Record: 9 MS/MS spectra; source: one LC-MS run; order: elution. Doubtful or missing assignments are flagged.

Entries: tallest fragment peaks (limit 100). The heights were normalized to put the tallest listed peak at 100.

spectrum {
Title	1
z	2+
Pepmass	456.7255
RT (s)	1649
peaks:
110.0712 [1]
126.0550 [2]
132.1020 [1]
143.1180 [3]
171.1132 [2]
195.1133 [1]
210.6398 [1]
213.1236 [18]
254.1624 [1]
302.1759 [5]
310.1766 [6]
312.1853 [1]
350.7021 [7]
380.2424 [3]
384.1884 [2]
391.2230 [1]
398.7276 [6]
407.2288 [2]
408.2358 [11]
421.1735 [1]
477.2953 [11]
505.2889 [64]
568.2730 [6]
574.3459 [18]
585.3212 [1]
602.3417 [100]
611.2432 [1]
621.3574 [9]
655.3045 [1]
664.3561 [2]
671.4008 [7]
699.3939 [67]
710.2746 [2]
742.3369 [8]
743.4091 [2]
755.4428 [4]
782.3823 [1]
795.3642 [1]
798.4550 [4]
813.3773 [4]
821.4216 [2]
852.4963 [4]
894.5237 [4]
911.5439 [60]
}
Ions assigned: 110.07 -> H immonium; 132.10 -> y1; 143.12 -> a2; 171.11 -> b2; 384.19 -> y3; 568.27 -> y5; 655.30 -> y6; 742.34 -> y7; 795.36 -> y8-H2O; 813.38 -> y8
Peptide call: VASSPSHDL
Est. probability: 0.90
Bond coverage: 6 of 8 | Neutral mass: 911.436 Da

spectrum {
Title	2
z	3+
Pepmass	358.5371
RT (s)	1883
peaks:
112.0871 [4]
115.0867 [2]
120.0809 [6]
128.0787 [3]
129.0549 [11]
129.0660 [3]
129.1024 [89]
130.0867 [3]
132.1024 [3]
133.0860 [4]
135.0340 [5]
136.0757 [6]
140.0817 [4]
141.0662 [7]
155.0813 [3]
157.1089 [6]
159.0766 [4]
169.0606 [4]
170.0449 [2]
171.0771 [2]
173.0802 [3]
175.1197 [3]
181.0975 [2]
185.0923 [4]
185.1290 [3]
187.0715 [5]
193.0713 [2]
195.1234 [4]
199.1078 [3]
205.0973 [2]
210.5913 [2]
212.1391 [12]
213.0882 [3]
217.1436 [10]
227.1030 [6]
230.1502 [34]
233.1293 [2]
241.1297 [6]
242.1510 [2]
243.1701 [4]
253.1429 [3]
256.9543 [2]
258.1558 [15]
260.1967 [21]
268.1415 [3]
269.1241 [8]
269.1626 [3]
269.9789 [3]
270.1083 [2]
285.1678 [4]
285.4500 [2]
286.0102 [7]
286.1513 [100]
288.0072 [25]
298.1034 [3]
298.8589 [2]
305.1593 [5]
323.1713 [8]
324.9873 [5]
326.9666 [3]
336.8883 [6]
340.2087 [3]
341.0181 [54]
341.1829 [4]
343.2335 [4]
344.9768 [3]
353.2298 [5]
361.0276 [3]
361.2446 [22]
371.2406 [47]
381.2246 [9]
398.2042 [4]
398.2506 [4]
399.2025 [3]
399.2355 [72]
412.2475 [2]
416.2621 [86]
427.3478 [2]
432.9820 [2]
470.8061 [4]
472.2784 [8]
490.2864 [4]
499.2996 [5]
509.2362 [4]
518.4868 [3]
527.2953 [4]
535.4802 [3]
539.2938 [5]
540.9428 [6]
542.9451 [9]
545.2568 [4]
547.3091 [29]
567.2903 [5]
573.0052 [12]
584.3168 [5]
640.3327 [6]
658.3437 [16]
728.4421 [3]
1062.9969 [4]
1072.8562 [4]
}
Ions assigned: 112.09 -> R-NH3 immonium; 132.10 -> y1; 243.17 -> y2-NH3; 258.16 -> a2; 260.20 -> y2; 268.14 -> b2-H2O; 269.12 -> b2-NH3; 286.15 -> b2; 343.23 -> y3-H2O; 361.24 -> y3; 371.24 -> a3; 381.22 -> b3-H2O; 399.24 -> b3; 472.28 -> y4-H2O; 490.29 -> y4; 499.30 -> a4; 527.30 -> b4; 547.31 -> y5; 567.29 -> b5-NH3; 584.32 -> b5; 658.34 -> y6-NH3
Peptide call: RELQGETKL
Est. probability: 0.99
Bond coverage: 7 of 8 | Neutral mass: 1072.589 Da

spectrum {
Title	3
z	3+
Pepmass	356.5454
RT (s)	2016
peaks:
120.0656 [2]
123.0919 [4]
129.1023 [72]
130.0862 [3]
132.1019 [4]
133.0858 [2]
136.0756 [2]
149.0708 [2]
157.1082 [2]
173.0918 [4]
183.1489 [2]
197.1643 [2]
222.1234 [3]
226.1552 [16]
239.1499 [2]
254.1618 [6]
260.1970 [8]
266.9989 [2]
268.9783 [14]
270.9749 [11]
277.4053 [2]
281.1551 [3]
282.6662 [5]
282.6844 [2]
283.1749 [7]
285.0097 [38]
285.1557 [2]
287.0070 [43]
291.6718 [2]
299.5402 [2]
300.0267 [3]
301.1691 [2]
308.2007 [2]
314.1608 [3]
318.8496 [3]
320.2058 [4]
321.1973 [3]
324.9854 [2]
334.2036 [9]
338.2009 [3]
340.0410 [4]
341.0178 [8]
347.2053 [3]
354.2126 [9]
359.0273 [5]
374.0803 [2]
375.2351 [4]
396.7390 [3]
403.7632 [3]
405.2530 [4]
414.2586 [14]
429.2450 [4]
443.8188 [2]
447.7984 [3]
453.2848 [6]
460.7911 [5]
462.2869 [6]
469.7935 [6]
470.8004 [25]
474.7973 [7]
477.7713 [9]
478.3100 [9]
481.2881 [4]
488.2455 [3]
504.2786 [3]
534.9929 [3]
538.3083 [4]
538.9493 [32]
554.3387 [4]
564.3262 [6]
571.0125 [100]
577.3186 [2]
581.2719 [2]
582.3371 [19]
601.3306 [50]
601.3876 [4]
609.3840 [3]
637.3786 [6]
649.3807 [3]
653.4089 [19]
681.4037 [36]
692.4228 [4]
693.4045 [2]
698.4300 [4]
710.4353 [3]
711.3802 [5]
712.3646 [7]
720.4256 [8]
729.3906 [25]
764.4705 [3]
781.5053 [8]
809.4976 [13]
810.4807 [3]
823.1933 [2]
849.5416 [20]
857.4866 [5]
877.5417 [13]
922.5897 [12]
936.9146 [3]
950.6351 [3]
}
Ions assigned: 132.10 -> y1; 183.15 -> a2; 301.17 -> y5++; 318.85 -> y8+++; 375.24 -> y3; 429.25 -> y7++; 477.77 -> y8++; 504.28 -> y4; 601.33 -> y5; 711.38 -> y6-H2O; 712.36 -> y6-NH3; 729.39 -> y6; 857.49 -> y7
Peptide call: LPKQPERSL
Est. probability: 0.90
Bond coverage: 7 of 8 | Neutral mass: 1066.614 Da

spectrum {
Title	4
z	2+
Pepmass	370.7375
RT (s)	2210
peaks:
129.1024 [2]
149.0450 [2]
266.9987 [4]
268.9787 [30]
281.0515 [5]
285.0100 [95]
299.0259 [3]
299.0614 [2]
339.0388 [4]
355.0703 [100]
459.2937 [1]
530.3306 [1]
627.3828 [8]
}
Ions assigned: 459.29 -> y5; 530.33 -> y6; 627.38 -> y7
Peptide call: IPAAGKAL
Est. probability: 0.90
Bond coverage: 3 of 7 | Neutral mass: 739.460 Da

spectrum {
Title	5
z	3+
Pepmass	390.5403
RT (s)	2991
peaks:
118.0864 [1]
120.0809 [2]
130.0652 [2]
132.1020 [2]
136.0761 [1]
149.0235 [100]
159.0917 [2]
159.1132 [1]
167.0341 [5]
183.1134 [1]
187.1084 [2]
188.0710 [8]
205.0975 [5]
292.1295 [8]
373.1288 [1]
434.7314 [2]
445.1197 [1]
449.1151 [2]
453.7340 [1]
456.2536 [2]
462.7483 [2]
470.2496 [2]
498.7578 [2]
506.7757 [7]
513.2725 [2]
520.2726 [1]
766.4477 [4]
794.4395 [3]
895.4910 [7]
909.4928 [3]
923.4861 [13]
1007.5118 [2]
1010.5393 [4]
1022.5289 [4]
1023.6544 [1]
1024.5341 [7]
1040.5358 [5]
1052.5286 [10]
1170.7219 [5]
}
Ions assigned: 118.09 -> y1; 159.09 -> W immonium; 453.73 -> b7-NH3++; 766.45 -> a6; 794.44 -> b6; 895.49 -> a7; 923.49 -> b7; 1024.53 -> a8; 1052.53 -> b8
Peptide call: RPRPTWEEV
Est. probability: 0.90
Bond coverage: 3 of 8 | Neutral mass: 1168.599 Da

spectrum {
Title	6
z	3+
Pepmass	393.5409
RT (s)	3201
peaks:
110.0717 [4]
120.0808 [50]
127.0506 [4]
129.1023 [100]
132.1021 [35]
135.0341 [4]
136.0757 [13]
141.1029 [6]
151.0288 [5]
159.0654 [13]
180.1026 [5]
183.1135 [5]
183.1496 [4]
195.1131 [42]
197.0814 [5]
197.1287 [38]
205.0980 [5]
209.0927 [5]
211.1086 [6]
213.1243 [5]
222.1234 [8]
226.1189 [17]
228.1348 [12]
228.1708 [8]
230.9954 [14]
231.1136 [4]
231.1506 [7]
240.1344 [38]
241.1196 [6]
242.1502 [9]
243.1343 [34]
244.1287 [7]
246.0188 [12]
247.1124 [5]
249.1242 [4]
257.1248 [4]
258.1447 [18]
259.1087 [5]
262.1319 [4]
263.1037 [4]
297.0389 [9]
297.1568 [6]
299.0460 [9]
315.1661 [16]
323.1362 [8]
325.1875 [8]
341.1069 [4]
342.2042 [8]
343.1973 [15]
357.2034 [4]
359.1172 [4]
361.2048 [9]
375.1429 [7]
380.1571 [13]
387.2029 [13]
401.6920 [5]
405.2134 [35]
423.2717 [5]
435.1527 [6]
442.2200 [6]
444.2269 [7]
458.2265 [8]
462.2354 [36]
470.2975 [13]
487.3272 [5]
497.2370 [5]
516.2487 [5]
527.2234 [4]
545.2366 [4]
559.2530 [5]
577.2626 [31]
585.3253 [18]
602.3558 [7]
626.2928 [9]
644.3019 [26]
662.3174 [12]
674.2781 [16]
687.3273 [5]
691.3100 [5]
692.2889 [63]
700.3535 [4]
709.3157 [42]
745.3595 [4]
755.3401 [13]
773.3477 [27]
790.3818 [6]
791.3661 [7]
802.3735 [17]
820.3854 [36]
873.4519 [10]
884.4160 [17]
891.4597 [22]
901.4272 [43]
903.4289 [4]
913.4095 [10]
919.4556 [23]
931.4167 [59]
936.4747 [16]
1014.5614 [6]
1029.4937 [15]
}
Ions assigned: 120.08 -> F immonium; 132.10 -> y1; 205.10 -> internal FG; 228.13 -> internal VQ; 228.17 -> internal KV; 240.13 -> b2-H2O; 241.12 -> b2-NH3; 242.15 -> y2-H2O; 243.13 -> y2-NH3; 244.13 -> internal DK; 258.14 -> b2; 342.20 -> y3-NH3; 343.20 -> internal DKV; 387.20 -> b3-H2O; 401.69 -> b7-H2O++; 405.21 -> b3; 435.15 -> internal FGDD; 444.23 -> b4-H2O; 458.23 -> internal DDKV; 462.24 -> b4; 470.30 -> y4-NH3; 487.33 -> y4; 559.25 -> b5-H2O; 577.26 -> b5; 585.33 -> y5-NH3; 602.36 -> y5; 674.28 -> b6-H2O; 692.29 -> b6; 700.35 -> y6-NH3; 802.37 -> b7-H2O; 820.39 -> b7; 891.46 -> a8; 919.46 -> b8; 1029.49 -> b9-H2O
Peptide call: KEFGDDKVQL
Est. probability: 0.99
Bond coverage: 8 of 9 | Neutral mass: 1177.601 Da

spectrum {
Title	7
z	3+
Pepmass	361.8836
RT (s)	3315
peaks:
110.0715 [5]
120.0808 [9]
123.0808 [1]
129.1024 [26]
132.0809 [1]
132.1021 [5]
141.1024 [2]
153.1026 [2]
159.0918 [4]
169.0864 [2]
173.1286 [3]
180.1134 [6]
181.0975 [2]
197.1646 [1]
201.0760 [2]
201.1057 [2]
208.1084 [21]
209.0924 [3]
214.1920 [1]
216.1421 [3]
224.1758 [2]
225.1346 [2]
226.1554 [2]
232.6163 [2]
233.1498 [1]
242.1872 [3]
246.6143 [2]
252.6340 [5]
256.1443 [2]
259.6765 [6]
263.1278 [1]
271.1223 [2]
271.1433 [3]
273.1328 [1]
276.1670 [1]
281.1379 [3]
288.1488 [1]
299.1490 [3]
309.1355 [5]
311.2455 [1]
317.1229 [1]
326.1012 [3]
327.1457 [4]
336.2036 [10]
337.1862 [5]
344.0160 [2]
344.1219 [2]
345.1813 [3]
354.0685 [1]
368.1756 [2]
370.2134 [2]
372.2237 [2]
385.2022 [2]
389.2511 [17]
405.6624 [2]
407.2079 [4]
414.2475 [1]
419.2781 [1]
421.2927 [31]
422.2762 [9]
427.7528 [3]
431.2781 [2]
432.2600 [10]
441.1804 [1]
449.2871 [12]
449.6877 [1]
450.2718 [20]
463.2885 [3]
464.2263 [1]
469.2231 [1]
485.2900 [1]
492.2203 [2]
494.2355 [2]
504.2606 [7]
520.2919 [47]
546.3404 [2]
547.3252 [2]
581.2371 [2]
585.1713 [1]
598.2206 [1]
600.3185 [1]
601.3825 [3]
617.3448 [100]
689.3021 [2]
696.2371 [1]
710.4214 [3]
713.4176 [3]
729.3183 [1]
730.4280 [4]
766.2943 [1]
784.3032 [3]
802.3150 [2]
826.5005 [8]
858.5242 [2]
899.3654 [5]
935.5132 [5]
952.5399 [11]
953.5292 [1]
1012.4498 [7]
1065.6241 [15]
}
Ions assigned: 132.10 -> y1; 208.11 -> b2-H2O; 209.09 -> b2-NH3; 214.19 -> internal KL-CO; 226.16 -> internal PK; 233.15 -> y2; 242.19 -> internal KL; 288.15 -> internal MR; 336.20 -> b3-H2O; 337.19 -> b3-NH3; 372.22 -> y3-NH3; 385.20 -> internal PMR; 389.25 -> y3; 449.29 -> b4-H2O; 450.27 -> b4-NH3; 520.29 -> y4; 546.34 -> b5-H2O; 547.33 -> b5-NH3; 600.32 -> y5-NH3; 617.34 -> y5; 730.43 -> y6; 858.52 -> y7; 935.51 -> b8-NH3; 952.54 -> b8
Peptide call: QPKLPMRTL
Est. probability: 0.99
Bond coverage: 7 of 8 | Neutral mass: 1082.629 Da

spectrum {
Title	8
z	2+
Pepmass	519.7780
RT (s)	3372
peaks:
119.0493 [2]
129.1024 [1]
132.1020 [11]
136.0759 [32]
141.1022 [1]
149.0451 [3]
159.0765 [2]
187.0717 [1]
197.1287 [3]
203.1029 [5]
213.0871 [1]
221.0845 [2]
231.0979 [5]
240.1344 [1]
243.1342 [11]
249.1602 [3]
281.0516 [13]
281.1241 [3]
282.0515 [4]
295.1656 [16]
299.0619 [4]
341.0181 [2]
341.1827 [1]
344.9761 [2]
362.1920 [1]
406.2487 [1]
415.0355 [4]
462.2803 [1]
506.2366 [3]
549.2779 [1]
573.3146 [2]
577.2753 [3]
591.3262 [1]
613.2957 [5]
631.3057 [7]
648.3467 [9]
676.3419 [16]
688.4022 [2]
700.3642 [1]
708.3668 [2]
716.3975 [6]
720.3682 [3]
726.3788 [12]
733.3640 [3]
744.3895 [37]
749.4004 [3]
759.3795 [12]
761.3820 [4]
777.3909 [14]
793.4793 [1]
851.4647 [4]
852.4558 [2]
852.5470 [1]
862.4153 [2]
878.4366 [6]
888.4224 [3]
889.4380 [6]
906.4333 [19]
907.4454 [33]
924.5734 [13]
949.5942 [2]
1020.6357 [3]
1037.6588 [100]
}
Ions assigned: 132.10 -> y1; 136.08 -> Y immonium; 240.13 -> b2-H2O; 295.17 -> y2; 613.30 -> b6-H2O; 631.31 -> b6; 716.40 -> a7; 726.38 -> b7-H2O; 744.39 -> b7; 889.44 -> b8-H2O; 907.45 -> b8
Peptide call: KEQSGTIYL
Est. probability: 0.90
Bond coverage: 3 of 8 | Neutral mass: 1037.541 Da
Probably co-isolated: GEYRAVTEL, charge 2, m/z 519.27; its peaks: 187.07 -> b2; 362.19 -> y3; 506.24 -> b4; 577.28 -> b5; 676.34 -> b6; 688.40 -> y6; 777.39 -> b7; 851.46 -> y7; 906.43 -> b8

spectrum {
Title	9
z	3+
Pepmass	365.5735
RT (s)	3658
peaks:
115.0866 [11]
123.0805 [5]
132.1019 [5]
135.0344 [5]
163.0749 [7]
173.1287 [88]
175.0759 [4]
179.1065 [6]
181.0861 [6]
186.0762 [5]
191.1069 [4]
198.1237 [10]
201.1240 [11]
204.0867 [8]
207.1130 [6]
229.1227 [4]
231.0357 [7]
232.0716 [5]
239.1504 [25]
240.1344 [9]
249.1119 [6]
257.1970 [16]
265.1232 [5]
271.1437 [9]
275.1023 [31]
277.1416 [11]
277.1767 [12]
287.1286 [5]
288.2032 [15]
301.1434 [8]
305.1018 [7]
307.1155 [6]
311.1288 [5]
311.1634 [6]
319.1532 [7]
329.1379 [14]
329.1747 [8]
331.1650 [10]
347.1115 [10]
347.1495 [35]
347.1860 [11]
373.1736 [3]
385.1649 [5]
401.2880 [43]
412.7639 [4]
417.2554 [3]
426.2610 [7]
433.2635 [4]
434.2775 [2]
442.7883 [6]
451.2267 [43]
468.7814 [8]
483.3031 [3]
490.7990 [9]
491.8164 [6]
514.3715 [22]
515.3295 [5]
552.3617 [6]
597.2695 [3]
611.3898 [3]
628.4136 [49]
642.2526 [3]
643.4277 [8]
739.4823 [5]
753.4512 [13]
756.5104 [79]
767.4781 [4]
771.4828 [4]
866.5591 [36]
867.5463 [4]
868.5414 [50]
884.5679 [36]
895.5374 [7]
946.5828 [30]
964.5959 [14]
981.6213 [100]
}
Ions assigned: 132.10 -> y1; 288.20 -> y2; 401.29 -> y3; 434.28 -> y7-NH3++; 442.79 -> y7++; 514.37 -> y4; 611.39 -> y5-NH3; 628.41 -> y5; 739.48 -> y6-NH3; 756.51 -> y6; 867.55 -> y7-NH3; 884.57 -> y7; 946.58 -> b8-NH3; 964.60 -> y8-NH3; 981.62 -> y8
Peptide call: LPQKNLLRL
Est. probability: 0.50
Other contenders: LPQKNIIRL, probability 0.50
Neutral mass: 1093.699 Da

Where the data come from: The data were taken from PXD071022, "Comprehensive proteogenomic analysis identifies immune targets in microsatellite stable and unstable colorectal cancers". Organism of origin: Homo sapiens. Sample conditions: material: primary tumor tissue (colon); clinical group: colorectal adenocarcinoma; extract: HLA class I peptides (W6/32 immunoprecipitation). Digestion enzyme: none used. Instrument of acquisition: Orbitrap Ascend.